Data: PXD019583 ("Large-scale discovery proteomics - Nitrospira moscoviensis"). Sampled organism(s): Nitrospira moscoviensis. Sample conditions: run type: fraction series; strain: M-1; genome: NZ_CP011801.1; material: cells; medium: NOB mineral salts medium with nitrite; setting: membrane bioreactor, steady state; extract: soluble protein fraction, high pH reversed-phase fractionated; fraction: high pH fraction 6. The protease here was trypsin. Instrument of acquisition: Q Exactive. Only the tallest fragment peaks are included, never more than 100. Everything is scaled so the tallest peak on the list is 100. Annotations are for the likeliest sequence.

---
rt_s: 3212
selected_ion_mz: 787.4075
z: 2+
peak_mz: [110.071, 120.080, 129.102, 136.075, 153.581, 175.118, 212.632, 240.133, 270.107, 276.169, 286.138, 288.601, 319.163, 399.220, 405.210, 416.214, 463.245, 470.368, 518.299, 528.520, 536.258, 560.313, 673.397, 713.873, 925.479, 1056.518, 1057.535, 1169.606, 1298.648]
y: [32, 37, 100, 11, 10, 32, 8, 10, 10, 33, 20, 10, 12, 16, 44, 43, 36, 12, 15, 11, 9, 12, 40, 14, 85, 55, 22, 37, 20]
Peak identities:
110.071,imm(H)
120.080,imm(F)
175.118,y1
276.169,b2
405.210,b3
463.245,y8(2+)
518.299,b4
560.313,y5
673.397,y6
713.873,y12(2+)
925.479,y8
1056.518,y9
1169.606,y10
1298.648,y11
Candidate sequences:
1. FKELMHDLSNIAR, probability 0.99
Modifications: none
Elemental formula: C69H112N20O20S
Theoretical neutral mass: 1572.8082 Da
Mass error: -5.0 ppm
Share of listed intensity explained: 62%
Bond coverage: 8 of 12
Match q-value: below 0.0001
Protein: Phospho-2-dehydro-3-deoxyheptonate aldolase (aroF, A0A0K2G860)
Taxon: Nitrospira moscoviensis
Precursor neutral mass: 1572.800 Da
Stretches of unproven order: H6-D7, S9-A12